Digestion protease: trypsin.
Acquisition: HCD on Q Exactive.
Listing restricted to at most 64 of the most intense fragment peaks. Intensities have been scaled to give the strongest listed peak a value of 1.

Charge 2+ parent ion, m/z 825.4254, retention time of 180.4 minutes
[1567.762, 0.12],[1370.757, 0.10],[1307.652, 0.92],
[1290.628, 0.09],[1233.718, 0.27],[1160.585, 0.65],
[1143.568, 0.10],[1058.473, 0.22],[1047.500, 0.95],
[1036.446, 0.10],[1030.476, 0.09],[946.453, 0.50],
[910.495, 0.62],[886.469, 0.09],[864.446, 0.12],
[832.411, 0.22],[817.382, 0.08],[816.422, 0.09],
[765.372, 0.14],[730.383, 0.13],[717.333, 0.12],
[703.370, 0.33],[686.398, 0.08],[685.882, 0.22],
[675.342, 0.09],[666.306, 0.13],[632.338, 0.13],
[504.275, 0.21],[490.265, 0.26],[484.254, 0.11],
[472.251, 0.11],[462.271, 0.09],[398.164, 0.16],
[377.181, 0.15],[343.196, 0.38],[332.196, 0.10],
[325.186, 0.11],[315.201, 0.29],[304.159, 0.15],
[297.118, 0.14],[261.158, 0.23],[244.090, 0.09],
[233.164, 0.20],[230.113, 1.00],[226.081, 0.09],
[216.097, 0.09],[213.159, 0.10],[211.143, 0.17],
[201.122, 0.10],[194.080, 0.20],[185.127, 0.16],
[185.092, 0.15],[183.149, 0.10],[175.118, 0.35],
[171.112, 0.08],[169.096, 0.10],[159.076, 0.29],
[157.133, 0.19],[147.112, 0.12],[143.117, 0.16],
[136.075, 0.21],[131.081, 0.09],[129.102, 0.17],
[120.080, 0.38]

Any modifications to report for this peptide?
No reportable modification.

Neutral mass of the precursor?
1648.836 Da, which is the difference m/z − 1.00728 multiplied by 2.

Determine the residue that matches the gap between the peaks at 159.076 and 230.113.
For a gap of 71.037, the match is alanine (A), with residue mass 71.037.

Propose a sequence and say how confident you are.
SAAIFLTNEAQSLER, firm

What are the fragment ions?
b_3+: 230.113
y_9+: 1047.500
y_11+: 1307.652
y_10+: 1160.585
y_8+: 946.453
b_4+: 343.196
immonium F: 120.080
y_1+: 175.118
y_6+: 703.370
a_4+: 315.201
b_2+: 159.076
b_5+: 490.265
internal-IF: 261.158
y_7+: 832.411
y_4+: 504.275
internal-IF-CO: 233.164
internal-AI-CO: 157.133
internal-AI: 185.127
y_2+: 304.159
y_5+: 632.338
b_5-H2O+: 472.251
b_4-H2O+: 325.186
internal-SL: 201.122
internal-AIF: 332.196
y_10-NH3+: 1143.568
parent-H2O++: 816.422
a_5+: 462.271
y_11-NH3+: 1290.628
internal-NE: 244.090
internal-TN: 216.097
a_2+: 131.081
internal-NE-H2O: 226.081
y_9-NH3+: 1030.476